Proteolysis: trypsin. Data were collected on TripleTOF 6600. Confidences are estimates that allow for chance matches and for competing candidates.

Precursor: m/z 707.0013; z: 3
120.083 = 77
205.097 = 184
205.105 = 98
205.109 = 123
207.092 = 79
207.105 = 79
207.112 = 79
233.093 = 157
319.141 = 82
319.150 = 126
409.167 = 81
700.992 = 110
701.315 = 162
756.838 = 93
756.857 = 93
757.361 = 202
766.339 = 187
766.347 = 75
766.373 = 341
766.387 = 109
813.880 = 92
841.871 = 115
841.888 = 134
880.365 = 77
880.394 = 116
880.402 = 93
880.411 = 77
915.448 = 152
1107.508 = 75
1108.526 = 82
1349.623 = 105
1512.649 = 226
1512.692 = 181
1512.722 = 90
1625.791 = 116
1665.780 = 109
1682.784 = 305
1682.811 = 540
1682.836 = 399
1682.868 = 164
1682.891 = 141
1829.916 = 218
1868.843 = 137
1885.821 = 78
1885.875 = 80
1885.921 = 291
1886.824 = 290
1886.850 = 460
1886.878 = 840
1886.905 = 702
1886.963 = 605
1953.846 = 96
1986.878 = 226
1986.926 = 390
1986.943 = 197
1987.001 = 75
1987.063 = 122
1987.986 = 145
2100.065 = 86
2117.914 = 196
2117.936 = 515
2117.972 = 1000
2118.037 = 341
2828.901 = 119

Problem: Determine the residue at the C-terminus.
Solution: The residue is arginine (R).

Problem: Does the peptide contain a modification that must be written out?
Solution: No, there is none to report.

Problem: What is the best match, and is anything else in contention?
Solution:
1. MTGFGLYNQNINPDHNQR | 99%

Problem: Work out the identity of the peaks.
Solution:
imm. F	120.083
a2	205.097
b2	233.093
parent-H2O+++	700.992
parent-NH3+++	701.315
y12++	756.857
y6	766.347
y14++	841.888
y7	880.402
y15++	915.448
y9	1107.508
y11	1349.623
y12	1512.692
y13	1625.791
y14-NH3	1665.780
y14	1682.811
y16-H2O	1868.843
y16	1886.878

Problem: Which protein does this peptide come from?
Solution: Vicilin C72 (P09801), residues 519 to 536 (shared; other genes: 4).

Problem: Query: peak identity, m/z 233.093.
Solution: The identity of the m/z 233.093 peak is b2: the first 2 residues (MT), charge 1+.

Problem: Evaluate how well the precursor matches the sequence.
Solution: Theoretical m/z 706.9973; mass error +5.6 ppm.